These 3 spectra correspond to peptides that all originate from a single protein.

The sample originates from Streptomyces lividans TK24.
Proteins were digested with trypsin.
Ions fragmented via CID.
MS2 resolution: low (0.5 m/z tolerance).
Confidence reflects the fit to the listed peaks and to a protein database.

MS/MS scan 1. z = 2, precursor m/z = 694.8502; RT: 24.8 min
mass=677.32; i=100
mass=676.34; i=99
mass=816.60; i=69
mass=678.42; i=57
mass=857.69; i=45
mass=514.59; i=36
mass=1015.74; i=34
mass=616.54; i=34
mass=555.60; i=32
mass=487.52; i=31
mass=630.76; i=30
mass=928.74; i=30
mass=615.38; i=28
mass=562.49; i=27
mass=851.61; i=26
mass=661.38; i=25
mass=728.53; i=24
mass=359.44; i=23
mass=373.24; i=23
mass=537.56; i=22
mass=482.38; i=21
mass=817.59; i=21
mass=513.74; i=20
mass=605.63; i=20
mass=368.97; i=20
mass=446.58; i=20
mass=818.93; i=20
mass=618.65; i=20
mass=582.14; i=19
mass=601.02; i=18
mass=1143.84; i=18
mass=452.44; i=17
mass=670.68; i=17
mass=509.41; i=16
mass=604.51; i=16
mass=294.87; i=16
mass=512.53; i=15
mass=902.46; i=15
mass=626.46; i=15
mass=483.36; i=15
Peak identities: y3 = 359.44; y4 = 487.52; b6 = 661.38; y6 = 728.53; y7 = 857.69; b8 = 902.46; y8 = 928.74; y9 = 1015.74
ID: DEESAEIQQLVK
Confidence: 0.99

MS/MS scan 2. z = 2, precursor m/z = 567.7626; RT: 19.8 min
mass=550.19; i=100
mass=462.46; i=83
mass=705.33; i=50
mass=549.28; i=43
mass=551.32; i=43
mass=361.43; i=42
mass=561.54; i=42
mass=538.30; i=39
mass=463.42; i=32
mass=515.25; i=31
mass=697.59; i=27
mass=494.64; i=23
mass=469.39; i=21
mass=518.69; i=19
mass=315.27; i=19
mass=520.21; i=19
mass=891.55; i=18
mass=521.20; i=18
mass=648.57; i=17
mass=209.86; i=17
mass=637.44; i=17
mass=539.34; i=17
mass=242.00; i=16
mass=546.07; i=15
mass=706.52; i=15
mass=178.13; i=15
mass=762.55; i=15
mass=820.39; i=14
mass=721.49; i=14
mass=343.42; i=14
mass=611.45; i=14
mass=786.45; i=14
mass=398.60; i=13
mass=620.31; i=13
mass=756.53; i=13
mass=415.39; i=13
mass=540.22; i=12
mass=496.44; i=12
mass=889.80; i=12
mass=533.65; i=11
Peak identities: b3 = 315.27; y2-H2O = 343.42; y2 = 361.43; y3 = 462.46; y3 13C = 463.42; b5-H2O = 469.39; y4 = 561.54; y5 = 648.57; b8-H2O = 756.53; y8 = 891.55
ID: ENADGSVTWR
Confidence: 0.99

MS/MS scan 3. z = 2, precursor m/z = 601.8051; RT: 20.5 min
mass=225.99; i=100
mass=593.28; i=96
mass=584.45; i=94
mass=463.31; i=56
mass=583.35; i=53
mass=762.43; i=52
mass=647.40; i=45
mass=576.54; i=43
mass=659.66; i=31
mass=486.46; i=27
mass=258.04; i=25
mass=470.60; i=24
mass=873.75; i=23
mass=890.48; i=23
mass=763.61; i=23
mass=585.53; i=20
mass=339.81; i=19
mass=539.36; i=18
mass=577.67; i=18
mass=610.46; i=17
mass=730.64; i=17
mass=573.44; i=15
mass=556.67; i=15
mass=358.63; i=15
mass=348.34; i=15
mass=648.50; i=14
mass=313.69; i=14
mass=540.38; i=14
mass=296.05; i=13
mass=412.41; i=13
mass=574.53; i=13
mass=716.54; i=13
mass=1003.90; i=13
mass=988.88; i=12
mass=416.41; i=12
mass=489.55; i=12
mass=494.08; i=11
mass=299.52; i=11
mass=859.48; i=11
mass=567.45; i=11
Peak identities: y3 = 348.34; y4 = 463.31; b5-NH3 = 539.36; y5 = 576.54; y5 13C = 577.67; parent-H2O++ = 593.28; b6-NH3 = 610.46; y6 = 647.40; y6 13C = 648.50; y7 = 762.43; y7 13C = 763.61; y8 = 890.48
ID: QAIQDALDNSK
Confidence: 0.99

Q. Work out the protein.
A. Secreted protein (SLIV_05455, A0ABN4DNC0).

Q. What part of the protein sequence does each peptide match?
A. DEESAEIQQLVK (239-250), QAIQDALDNSK (959-969), ENADGSVTWR (1106-1115).

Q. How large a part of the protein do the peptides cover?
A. The sequence coverage is 33 of 1172 residues, equal to 3%.